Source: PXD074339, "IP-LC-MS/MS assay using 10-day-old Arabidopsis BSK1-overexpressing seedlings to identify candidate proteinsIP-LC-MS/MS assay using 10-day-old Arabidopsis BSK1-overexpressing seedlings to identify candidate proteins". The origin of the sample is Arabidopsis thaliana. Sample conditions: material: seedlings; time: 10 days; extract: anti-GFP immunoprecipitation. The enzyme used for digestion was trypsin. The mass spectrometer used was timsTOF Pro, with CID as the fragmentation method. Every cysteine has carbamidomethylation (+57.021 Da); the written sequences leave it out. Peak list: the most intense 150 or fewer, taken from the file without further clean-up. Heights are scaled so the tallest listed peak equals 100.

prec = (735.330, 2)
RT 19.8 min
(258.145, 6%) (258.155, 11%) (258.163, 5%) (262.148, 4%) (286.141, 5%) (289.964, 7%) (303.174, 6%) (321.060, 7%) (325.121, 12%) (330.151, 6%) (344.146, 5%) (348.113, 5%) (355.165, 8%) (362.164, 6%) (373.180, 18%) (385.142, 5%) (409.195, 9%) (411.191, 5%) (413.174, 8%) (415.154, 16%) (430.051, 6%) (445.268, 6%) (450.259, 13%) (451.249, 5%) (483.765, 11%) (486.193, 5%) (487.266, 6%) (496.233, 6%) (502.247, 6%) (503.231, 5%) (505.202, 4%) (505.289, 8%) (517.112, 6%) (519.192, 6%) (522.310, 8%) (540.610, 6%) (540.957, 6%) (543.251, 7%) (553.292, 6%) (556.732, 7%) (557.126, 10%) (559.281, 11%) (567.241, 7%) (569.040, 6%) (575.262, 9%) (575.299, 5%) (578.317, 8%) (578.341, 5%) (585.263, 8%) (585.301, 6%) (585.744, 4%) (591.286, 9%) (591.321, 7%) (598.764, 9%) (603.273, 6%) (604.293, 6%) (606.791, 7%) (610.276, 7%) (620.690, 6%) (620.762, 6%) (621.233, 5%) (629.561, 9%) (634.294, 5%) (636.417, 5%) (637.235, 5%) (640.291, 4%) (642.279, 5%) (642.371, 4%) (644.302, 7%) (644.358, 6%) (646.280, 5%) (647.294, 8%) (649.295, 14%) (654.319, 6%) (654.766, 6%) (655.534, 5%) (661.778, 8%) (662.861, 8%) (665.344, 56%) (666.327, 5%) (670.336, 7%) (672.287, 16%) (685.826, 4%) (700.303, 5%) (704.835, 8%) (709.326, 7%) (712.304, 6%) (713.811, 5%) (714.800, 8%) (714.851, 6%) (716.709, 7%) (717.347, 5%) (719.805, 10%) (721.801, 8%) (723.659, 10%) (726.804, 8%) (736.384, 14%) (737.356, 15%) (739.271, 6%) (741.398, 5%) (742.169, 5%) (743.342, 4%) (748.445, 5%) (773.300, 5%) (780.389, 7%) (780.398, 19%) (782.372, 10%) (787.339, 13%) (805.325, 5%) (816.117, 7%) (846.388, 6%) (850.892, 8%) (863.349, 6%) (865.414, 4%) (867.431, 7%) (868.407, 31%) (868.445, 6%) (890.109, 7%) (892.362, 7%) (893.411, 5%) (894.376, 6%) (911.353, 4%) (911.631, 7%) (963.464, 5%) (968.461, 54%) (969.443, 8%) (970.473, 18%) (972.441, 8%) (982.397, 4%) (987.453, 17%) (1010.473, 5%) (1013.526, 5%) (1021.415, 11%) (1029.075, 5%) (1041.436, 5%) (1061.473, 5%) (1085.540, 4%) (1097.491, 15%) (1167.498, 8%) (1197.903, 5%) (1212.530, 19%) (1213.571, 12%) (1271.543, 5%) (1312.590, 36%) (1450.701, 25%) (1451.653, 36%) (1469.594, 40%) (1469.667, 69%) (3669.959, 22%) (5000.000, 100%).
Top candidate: SAVDETSDSGAFQR
Estimated confidence: confident, 99%
Next best: none close
Chemical formula: C59H92N18O26; Theoretical neutral mass: 1468.6430 Da; Explained intensity: 22%; Observed mass: 1468.645 Da; Order not shown by the fragments: S1-V3, S7-D8, G10-A11, Q13-R14
Interpreted peaks: 303.174 -> y2, 450.259 -> y3, 578.317 -> y5, 665.344 -> y6, 968.461 -> y9, 1097.491 -> y10, 1212.530 -> y11, 258.145 -> b3, 373.180 -> b4, 603.273 -> b6, 805.325 -> b8, 892.362 -> b9, 1167.498 -> b12, 647.294 -> y12-H2O 2+, 355.165 -> b4-H2O, 585.263 -> b6-H2O, 672.287 -> b7-H2O, 726.804 -> prec-NH3 2+, 1469.667 -> prec